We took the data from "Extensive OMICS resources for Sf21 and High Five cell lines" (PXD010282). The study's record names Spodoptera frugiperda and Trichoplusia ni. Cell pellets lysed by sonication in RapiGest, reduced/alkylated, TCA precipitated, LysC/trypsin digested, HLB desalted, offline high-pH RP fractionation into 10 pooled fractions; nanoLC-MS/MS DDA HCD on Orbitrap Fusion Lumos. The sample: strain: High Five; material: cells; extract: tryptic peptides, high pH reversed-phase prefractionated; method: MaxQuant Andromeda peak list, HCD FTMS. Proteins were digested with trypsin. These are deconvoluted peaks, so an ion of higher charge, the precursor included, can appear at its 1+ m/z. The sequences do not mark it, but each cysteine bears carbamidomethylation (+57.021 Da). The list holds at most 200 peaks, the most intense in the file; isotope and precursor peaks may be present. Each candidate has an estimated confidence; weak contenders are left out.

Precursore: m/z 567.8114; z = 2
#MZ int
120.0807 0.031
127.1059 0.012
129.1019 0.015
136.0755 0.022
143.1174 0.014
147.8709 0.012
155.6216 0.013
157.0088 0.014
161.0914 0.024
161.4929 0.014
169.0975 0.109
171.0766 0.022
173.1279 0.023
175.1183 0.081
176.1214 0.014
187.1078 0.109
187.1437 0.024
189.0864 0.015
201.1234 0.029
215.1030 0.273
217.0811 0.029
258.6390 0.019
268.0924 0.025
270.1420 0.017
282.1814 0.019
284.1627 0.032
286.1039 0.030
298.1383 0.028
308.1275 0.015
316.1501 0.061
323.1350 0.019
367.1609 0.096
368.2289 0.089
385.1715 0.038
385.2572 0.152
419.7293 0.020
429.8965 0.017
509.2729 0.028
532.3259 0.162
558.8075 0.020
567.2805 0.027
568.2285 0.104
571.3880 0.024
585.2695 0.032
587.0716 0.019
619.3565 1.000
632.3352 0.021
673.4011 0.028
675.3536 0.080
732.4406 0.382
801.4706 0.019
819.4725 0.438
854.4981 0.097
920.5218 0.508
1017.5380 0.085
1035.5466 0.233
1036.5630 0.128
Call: VDTSISFPLR (confident, 99%)
Formula: C51H83N13O16; Calculated monoisotopic mass: 1133.6081 Da; Precursor error: +0.2 ppm; Explained intensity: 77%; Bond coverage: 8 of 9; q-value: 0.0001; Order not fixed by the main ion series: P8-L9
Peak assignments: 120.08 imm. F, 161.09 int TS-CO, 171.08 int TS-H2O, 173.13 int SI-CO, 175.12 y1, 176.12 y1 iso1, 187.11 a2, 189.09 int TS, 201.12 int SI, 215.10 b2, 217.08 int DT, 298.14 b3-H2O, 316.15 b3, 368.23 y3-NH3, 385.17 b4-H2O, 385.26 y3, 509.27 y9-H2O++, 532.33 y4, 558.81 precursor-H2O++, 619.36 y5, 732.44 y6, 819.47 y7, 920.52 y8, 1017.54 y9-H2O, 1035.55 y9